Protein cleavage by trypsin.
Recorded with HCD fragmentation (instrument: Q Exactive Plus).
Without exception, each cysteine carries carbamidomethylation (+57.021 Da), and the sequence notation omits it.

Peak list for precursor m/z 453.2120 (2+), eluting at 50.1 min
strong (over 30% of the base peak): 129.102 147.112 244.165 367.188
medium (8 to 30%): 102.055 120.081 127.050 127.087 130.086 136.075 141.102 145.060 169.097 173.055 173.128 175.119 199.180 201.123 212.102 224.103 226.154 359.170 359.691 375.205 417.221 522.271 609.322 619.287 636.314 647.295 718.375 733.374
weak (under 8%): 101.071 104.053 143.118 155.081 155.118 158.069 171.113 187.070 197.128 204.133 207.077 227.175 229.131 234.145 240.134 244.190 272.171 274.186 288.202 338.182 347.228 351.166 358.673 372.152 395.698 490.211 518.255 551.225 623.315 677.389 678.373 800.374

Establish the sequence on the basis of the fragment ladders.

Neutral precursor mass: 904.409 Da, from m/z 453.2120 at charge 2+.

y series | from C-terminus | start H2O + H+ (19.018):
y1 147.112: +128.094 = K
y2 244.165: +97.053 = P
y3 375.205: +131.040 = M
y4 522.271: +147.066 = F
y5 636.314: +114.043 = N
y6 733.374: +97.060 = P
End of the y ladder to MH+: 172.04 = possibly D + G (order not shown)

That gives [gap 172.04]PNFMPK; these steps do not settle the rest.

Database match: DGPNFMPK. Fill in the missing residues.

172.04: DG, 172.048 by calculation
Its calculated mass is 904.411 Da, and the precursor gives 904.409.

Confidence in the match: confident
Assigned peaks:
147.112 y1 +K
244.165 y2 +P
375.205 y3 +M
522.271 y4 +F
636.314 y5 +N
733.374 y6 +P
367.188 y6++
395.698 y7++ +G
173.055 b2 +DG
129.102 y1-H2O
130.086 y1-NH3
226.154 y2-H2O
619.287 y5-NH3
358.673 y6-NH3++
145.060 a2
127.087 internal-GP-CO
155.081 internal-GP
212.102 internal-PN
359.170 internal-PNF
490.211 internal-PNFM
104.053 immonium M
120.081 immonium F